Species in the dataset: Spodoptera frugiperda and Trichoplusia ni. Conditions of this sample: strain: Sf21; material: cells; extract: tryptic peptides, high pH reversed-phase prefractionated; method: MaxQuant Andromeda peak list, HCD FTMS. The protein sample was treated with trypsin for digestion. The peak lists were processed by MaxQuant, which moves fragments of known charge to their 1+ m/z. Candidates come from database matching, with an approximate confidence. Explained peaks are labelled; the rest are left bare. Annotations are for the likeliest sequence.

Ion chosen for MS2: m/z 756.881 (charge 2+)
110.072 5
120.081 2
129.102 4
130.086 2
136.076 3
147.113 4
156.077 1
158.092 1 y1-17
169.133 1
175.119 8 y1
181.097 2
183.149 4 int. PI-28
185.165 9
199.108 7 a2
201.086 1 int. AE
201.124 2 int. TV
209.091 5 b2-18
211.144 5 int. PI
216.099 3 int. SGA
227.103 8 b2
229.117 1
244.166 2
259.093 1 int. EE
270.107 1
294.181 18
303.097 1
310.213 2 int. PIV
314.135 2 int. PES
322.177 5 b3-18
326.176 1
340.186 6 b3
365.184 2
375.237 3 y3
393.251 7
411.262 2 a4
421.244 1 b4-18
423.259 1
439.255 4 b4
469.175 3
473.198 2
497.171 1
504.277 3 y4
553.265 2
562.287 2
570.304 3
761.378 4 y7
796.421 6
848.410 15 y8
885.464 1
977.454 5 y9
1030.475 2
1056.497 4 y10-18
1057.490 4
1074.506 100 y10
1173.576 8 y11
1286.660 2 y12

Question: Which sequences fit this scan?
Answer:
- EPIVPESGAEETVR - very high

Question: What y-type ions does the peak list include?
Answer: y1, y3, y4, y7, y8, y9, y10, y11 and y12.

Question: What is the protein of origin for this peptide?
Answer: Zyxin (LOC118281940, A0A2H1WZ52, Spodoptera frugiperda), residues 353 to 366; number of other genes with the same peptide: 1.

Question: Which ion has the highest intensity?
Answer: The ion observed at m/z 1074.506 is y10. It represents the last 10 residues (PESGAEETVR), charge 1+.

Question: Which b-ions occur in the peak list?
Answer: b2, b3 and b4.